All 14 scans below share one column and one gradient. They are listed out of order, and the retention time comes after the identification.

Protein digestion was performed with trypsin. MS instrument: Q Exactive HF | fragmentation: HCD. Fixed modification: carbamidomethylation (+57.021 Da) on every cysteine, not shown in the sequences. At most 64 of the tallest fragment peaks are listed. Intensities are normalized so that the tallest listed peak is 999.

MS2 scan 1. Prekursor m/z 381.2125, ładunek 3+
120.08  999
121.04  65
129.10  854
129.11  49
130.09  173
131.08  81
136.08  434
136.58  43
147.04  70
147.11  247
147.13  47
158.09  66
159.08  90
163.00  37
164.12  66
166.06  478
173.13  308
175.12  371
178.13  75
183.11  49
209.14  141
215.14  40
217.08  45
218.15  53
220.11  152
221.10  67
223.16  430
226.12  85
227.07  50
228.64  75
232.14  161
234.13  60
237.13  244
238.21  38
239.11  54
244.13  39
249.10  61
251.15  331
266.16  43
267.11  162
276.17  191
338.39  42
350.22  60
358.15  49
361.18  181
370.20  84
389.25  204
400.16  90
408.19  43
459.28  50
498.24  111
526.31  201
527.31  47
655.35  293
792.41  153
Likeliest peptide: VHLHEHITR
Est. probability: 0.99
Competing matches: none
Identified fragments: 129.11 [immonium R], 158.09 [y1-NH3], 175.12 [y1], 209.14 [a2], 237.13 [b2], 276.17 [y2], 350.22 [b3], 389.25 [y3], 526.31 [y4], 655.35 [y5], 792.41 [y6]
Elution time: 11.6 minutes

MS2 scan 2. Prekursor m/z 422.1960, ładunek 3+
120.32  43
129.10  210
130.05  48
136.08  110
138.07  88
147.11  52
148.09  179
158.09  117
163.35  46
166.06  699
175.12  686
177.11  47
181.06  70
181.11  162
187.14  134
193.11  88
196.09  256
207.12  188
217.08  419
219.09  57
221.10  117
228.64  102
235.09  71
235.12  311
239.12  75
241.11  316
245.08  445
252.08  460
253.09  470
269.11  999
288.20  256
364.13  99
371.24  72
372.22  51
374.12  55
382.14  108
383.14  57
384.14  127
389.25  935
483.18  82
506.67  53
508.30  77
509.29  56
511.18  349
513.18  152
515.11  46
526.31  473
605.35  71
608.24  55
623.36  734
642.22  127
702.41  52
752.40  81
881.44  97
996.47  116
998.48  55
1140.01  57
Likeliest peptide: MHDEEPHTIR
Est. probability: 0.99
Competing matches: none
Identified fragments: 158.09 [y1-NH3], 175.12 [y1], 207.12 [internal-PH-CO], 217.08 [internal-DE-CO], 221.10 [internal-HT-H2O], 235.12 [internal-PH], 239.12 [internal-HT], 241.11 [a2], 245.08 [internal-DE], 253.09 [internal-HD], 269.11 [b2], 288.20 [y2], 364.13 [internal-HDE-H2O], 371.24 [y3-H2O], 372.22 [y3-NH3], 374.12 [internal-DEE], 382.14 [internal-HDE], 384.14 [b3], 389.25 [y3], 508.30 [y4-H2O], 511.18 [internal-HDEE], 513.18 [b4], 526.31 [y4], 605.35 [y5-H2O], 623.36 [y5], 642.22 [b5], 752.40 [y6], 881.44 [y7], 996.47 [y8]
Elution time: 11.9 minutes

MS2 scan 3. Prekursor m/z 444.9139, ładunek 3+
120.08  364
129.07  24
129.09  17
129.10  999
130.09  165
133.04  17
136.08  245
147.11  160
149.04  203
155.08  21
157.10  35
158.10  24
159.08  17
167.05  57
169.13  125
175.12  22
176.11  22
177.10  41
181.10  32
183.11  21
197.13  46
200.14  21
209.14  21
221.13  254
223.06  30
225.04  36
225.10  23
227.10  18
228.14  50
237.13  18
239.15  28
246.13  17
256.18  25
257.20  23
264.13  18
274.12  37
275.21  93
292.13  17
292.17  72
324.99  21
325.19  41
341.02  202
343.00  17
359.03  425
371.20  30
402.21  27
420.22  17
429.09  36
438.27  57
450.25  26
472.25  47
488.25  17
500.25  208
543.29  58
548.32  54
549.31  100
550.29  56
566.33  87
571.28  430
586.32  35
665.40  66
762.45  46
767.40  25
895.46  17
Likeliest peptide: VRDEAPVQYKK
Est. probability: 0.99
Competing matches: none
Identified fragments: 120.08 [b2-NH3^2], 129.10 [y1-H2O], 130.09 [y1-NH3], 136.08 [immonium Y], 147.11 [y1], 177.10 [b3-H2O^2], 239.15 [b2-NH3], 256.18 [b2], 257.20 [y2-H2O], 275.21 [y2], 325.19 [internal-PVQ], 371.20 [b3], 420.22 [internal-QYK], 438.27 [y3], 472.25 [a4], 500.25 [b4], 543.29 [a5], 548.32 [y4-H2O], 549.31 [y4-NH3], 566.33 [y4], 571.28 [b5], 665.40 [y5], 762.45 [y6], 767.40 [b7], 895.46 [b8]
Elution time: 12.1 minutes

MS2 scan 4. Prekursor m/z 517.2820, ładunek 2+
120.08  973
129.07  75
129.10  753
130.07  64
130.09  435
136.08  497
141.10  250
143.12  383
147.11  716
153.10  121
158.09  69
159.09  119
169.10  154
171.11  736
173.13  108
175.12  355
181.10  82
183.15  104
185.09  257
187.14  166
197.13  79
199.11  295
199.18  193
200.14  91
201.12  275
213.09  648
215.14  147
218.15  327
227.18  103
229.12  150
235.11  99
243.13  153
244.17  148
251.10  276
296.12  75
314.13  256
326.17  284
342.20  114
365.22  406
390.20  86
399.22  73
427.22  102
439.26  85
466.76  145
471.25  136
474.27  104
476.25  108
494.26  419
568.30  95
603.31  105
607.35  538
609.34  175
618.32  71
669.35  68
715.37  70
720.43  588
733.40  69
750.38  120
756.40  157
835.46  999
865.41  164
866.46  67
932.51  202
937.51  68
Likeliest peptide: TPDLIEFAK
Est. probability: 0.99
Competing matches: none
Identified fragments: 120.08 [immonium F], 129.10 [y1-H2O], 130.09 [y1-NH3], 147.11 [y1], 171.11 [a2], 181.10 [b2-H2O], 185.09 [internal-PD-CO], 199.11 [b2], 199.18 [internal-LI-CO], 200.14 [y2-H2O], 201.12 [y2-NH3], 213.09 [internal-PD], 215.14 [internal-IE-CO], 218.15 [y2], 227.18 [internal-LI], 229.12 [internal-DL], 243.13 [internal-IE], 296.12 [b3-H2O], 314.13 [b3], 326.17 [internal-PDL], 342.20 [internal-DLI], 365.22 [y3], 390.20 [internal-IEF], 399.22 [a4], 427.22 [b4], 439.26 [internal-PDLI], 466.76 [y8^2], 471.25 [internal-DLIE], 476.25 [y4-H2O], 494.26 [y4], 568.30 [internal-PDLIE], 607.35 [y5], 669.35 [b6], 715.37 [internal-PDLIEF], 720.43 [y6], 835.46 [y7], 932.51 [y8]
Elution time: 31.8 minutes

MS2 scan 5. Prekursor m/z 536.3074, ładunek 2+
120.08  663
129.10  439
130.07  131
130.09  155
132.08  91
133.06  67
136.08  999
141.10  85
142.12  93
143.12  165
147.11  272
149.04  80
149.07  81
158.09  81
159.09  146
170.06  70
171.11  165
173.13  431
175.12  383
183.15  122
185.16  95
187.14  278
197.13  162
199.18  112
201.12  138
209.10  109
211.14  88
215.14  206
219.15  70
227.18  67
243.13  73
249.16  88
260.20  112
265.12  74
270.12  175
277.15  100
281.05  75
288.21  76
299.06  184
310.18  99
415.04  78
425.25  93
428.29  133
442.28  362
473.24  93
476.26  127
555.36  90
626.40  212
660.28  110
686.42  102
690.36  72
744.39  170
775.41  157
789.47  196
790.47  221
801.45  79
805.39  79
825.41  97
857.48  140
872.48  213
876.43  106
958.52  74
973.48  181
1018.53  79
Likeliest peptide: LTIGLTYYK
Est. probability: 0.99
Competing matches: none
Identified fragments: 129.10 [y1-H2O], 130.09 [y1-NH3], 136.08 [immonium Y], 147.11 [y1], 187.14 [a2], 197.13 [b2-H2O], 215.14 [b2], 310.18 [y2], 473.24 [y3], 744.39 [y6], 857.48 [y7], 958.52 [y8]
Further peaks fit a co-eluting peptide: QWYEAHYALPLGR (3+), giving 175.12 [y1], 442.28 [y4], 555.36 [y5], 626.40 [y6], 789.47 [y7]
Elution time: 32.1 minutes

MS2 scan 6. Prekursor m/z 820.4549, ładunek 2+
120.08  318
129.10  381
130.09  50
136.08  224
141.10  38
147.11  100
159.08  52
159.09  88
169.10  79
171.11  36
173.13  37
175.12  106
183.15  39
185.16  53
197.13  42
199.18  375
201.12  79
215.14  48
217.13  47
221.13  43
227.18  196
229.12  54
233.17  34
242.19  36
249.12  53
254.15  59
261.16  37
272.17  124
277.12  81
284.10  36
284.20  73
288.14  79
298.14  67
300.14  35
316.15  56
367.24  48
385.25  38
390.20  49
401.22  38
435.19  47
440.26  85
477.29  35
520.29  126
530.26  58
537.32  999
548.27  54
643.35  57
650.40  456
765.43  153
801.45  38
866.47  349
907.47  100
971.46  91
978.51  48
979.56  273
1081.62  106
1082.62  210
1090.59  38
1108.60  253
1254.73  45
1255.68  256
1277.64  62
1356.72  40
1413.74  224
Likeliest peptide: LLGTFELTDIPPAPR
Est. probability: 0.99
Competing matches: none
Identified fragments: 120.08 [immonium F], 141.10 [internal-PA-CO], 159.08 [internal-GT], 169.10 [internal-PA], 171.11 [internal-LG], 175.12 [y1], 197.13 [internal-LT-H2O], 199.18 [a2], 201.12 [internal-DI-CO], 215.14 [internal-LT], 221.13 [internal-TF-CO], 227.18 [b2], 229.12 [internal-DI], 249.12 [internal-TF], 272.17 [y2], 277.12 [internal-FE], 284.20 [b3], 367.24 [b4-H2O], 385.25 [b4], 390.20 [internal-FEL], 435.19 [internal-GTFE], 440.26 [y4], 520.29 [y5-NH3], 537.32 [y5], 643.35 [b6-H2O], 650.40 [y6], 765.43 [y7], 866.47 [y8], 979.56 [y9], 1090.59 [y10-H2O], 1108.60 [y10], 1255.68 [y11], 1356.72 [y12], 1413.74 [y13]
Elution time: 39.0 minutes

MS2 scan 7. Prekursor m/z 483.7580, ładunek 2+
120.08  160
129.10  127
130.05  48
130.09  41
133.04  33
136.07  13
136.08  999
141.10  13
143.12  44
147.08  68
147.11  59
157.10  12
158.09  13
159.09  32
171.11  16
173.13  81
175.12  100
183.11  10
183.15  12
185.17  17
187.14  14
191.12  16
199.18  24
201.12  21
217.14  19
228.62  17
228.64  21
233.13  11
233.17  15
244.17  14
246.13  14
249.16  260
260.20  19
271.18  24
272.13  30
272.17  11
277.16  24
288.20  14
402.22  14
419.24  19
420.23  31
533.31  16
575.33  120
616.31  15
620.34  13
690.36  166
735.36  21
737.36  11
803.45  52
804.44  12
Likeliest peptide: YLDGVMIR
Est. probability: 0.99
Competing matches: none
Identified fragments: 129.10 [internal-GV-CO], 136.08 [immonium Y], 157.10 [internal-GV], 158.09 [y1-NH3], 175.12 [y1], 249.16 [a2], 271.18 [y2-NH3], 272.13 [internal-DGV], 277.16 [b2], 288.20 [y2], 402.22 [y3-NH3], 419.24 [y3], 575.33 [y5], 690.36 [y6], 803.45 [y7]
Elution time: 28.3 minutes

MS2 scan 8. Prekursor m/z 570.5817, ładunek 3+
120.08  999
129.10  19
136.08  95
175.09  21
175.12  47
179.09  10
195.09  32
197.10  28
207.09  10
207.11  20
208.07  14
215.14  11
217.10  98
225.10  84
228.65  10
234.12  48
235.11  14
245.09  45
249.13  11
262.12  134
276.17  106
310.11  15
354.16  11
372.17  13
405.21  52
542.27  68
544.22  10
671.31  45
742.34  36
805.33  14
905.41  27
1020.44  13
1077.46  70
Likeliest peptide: FNFSHGDYAEHETR
Est. probability: 0.99
Competing matches: none
Identified fragments: 120.08 [immonium F], 136.08 [immonium Y], 175.12 [y1], 195.09 [internal-HG], 197.10 [internal-SH-CO], 207.09 [internal-SH-H2O], 207.11 [internal-FS-CO], 217.10 [internal-FS-H2O], 225.10 [internal-SH], 234.12 [a2], 235.11 [internal-FS], 245.09 [b2-NH3], 262.12 [b2], 276.17 [y2], 310.11 [internal-HGD], 354.16 [internal-FSH-H2O], 372.17 [internal-FSH], 405.21 [y3], 542.27 [y4], 671.31 [y5], 742.34 [y6], 805.33 [b7], 905.41 [y7], 1020.44 [y8], 1077.46 [y9]
Elution time: 18.4 minutes

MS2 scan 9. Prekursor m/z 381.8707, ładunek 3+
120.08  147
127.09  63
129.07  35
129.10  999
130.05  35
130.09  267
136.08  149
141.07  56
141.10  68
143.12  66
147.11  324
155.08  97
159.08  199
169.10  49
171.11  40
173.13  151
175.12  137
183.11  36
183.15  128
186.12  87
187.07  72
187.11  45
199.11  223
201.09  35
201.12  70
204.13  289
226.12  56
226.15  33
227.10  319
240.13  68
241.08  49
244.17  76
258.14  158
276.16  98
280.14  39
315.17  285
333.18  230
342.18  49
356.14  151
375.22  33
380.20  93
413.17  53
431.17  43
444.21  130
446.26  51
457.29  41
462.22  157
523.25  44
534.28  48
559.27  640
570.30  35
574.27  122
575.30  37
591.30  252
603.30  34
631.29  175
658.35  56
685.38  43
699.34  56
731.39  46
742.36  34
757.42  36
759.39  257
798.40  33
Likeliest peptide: DAVTVEREPK
Est. probability: 0.98
Competing matches: none
Identified fragments: 129.10 [y1-H2O], 130.09 [y1-NH3], 147.11 [y1], 159.08 [a2], 187.07 [b2], 187.11 [y3^2], 226.15 [y2-H2O], 244.17 [y2], 258.14 [a3], 658.35 [y5], 757.42 [y6]
Further peaks fit a co-eluting peptide: KGPNHGPAPIPEEGK (4+), giving 186.12 [b2], 204.13 [y2], 333.18 [y3], 462.22 [y4], 534.28 [b5], 559.27 [y5], 591.30 [b6], 759.39 [b8]
Elution time: 12.8 minutes

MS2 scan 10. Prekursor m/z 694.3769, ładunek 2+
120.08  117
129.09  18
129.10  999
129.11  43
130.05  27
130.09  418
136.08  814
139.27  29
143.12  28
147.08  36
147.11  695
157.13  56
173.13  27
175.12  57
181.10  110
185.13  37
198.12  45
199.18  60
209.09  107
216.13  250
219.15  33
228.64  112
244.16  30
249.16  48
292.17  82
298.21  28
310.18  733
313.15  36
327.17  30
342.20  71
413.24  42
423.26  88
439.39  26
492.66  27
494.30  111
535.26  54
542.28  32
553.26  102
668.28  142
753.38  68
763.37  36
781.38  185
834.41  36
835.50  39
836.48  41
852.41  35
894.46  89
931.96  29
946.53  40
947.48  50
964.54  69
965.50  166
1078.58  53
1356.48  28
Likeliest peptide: [Gln->pyro-Glu]-QPSKEDIIAIYK
Est. probability: 0.99
Competing matches: none
Identified fragments: 129.10 [y1-H2O], 130.09 [y1-NH3], 136.08 [immonium Y], 147.11 [y1], 157.13 [internal-IA-CO], 181.10 [a2], 185.13 [internal-IA], 198.12 [internal-SK-H2O], 209.09 [b2], 216.13 [internal-SK], 292.17 [y2-H2O], 298.21 [internal-IIA], 310.18 [y2], 342.20 [internal-DII], 413.24 [internal-DIIA], 423.26 [y3], 494.30 [y4], 535.26 [b5-H2O], 553.26 [b5], 668.28 [b6], 753.38 [a7], 763.37 [b7-H2O], 781.38 [b7], 835.50 [y7], 894.46 [b8], 946.53 [y8-H2O], 947.48 [b9-H2O], 964.54 [y8], 965.50 [b9], 1078.58 [b10]
Elution time: 30.7 minutes

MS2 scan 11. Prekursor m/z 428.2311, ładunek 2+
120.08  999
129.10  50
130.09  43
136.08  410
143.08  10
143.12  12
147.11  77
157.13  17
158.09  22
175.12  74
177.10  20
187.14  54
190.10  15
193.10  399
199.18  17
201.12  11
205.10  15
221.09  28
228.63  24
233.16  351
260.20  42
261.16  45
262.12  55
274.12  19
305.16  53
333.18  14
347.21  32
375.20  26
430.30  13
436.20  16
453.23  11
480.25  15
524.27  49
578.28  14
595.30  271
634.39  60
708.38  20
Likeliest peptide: FIAAMFR
Est. probability: 0.99
Competing matches: none
Identified fragments: 120.08 [immonium F], 143.08 [internal-AA], 158.09 [y1-NH3], 175.12 [y1], 233.16 [a2], 261.16 [b2], 274.12 [internal-AAM], 305.16 [y2-NH3], 436.20 [y3-NH3], 453.23 [y3], 524.27 [y4], 578.28 [y5-NH3], 595.30 [y5], 708.38 [y6]
Elution time: 31.8 minutes

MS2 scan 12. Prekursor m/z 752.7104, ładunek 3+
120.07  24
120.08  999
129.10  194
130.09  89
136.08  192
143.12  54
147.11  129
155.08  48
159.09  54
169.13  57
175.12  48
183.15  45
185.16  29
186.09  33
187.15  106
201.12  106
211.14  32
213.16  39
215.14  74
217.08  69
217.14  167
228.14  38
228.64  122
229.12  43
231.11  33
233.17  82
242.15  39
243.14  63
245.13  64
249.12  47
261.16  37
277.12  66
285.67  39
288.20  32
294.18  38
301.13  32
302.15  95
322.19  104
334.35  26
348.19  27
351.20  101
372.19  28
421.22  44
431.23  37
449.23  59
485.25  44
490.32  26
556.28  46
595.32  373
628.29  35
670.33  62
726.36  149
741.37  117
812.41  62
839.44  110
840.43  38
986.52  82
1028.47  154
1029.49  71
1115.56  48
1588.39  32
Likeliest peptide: LAHYANAATDIEFLMPFGFK
Est. probability: 0.99
Competing matches: none
Identified fragments: 120.08 [immonium F], 129.10 [y1-H2O], 130.09 [y1-NH3], 136.08 [immonium Y], 147.11 [y1], 186.09 [internal-AN], 201.12 [internal-DI-CO], 215.14 [internal-IE-CO], 217.08 [internal-TD], 217.14 [internal-LM-CO], 229.12 [internal-DI], 233.17 [internal-FL-CO], 243.14 [internal-IE], 245.13 [internal-LM], 249.12 [internal-EF-CO], 261.16 [internal-FL], 277.12 [internal-EF], 294.18 [y2], 301.13 [internal-HY], 302.15 [internal-PFG], 322.19 [b3], 351.20 [y3], 485.25 [b4], 556.28 [b5], 595.32 [y5], 670.33 [b6], 726.36 [y6], 741.37 [b7], 812.41 [b8], 839.44 [y7], 986.52 [y8], 1028.47 [b10], 1115.56 [y9]
Elution time: 46.1 minutes

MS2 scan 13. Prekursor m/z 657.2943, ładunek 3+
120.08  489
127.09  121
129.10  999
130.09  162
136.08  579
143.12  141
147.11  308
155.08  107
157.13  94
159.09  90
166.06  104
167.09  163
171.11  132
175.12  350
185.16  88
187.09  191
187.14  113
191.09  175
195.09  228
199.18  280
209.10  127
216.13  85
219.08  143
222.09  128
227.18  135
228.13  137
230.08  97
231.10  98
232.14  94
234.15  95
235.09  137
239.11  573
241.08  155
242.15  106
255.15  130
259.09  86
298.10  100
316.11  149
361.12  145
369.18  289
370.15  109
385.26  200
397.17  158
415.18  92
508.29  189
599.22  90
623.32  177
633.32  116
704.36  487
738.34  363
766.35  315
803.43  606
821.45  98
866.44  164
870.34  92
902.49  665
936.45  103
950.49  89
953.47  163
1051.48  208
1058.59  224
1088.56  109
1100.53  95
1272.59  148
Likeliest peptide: THMNDVGDFSKDDYLGR
Est. probability: 0.99
Competing matches: none
Identified fragments: 120.08 [immonium F], 136.08 [immonium Y], 175.12 [y1], 232.14 [y2], 239.11 [b2], 361.12 [internal-MND], 370.15 [b3], 508.29 [y4], 599.22 [b5], 623.32 [y5], 738.34 [y6], 866.44 [y7], 870.34 [b8], 953.47 [y8], 1100.53 [y9], 1272.59 [y11]
Elution time: 24.4 minutes

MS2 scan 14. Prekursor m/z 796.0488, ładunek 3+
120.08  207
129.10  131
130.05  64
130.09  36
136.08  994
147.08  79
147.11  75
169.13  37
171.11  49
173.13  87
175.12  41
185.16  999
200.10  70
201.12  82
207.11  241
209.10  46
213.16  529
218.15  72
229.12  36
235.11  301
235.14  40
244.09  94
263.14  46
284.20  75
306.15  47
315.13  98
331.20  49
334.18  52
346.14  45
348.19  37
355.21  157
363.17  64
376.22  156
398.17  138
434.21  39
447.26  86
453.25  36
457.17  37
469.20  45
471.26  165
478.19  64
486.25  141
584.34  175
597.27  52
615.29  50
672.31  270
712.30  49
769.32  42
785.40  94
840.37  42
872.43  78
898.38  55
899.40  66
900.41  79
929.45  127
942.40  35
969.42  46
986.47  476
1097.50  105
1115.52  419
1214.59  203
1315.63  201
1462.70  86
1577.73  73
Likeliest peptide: LVYAYAQDFTVEGGSLGEMHAK
Est. probability: 0.99
Competing matches: none
Identified fragments: 120.08 [immonium F], 129.10 [y1-H2O], 130.09 [y1-NH3], 136.08 [immonium Y], 147.11 [y1], 171.11 [internal-LG], 185.16 [a2], 200.10 [internal-AQ], 201.12 [y2-NH3], 207.11 [internal-YA-CO], 209.10 [internal-HA], 213.16 [b2], 218.15 [y2], 229.12 [internal-VE], 235.11 [internal-YA], 235.14 [internal-VY-CO], 244.09 [internal-QD], 263.14 [internal-VY], 306.15 [internal-AYA], 315.13 [internal-AQD], 334.18 [internal-VYA], 348.19 [internal-FTV], 355.21 [y3], 363.17 [internal-YAQ], 376.22 [b3], 398.17 [internal-YAY], 434.21 [internal-AYAQ], 447.26 [b4], 478.19 [internal-YAQD], 486.25 [y4], 615.29 [y5], 672.31 [y6], 785.40 [y7], 872.43 [y8], 929.45 [y9], 986.47 [y10], 1097.50 [y11-H2O], 1115.52 [y11], 1214.59 [y12], 1315.63 [y13], 1462.70 [y14], 1577.73 [y15]
Elution time: 34.3 minutes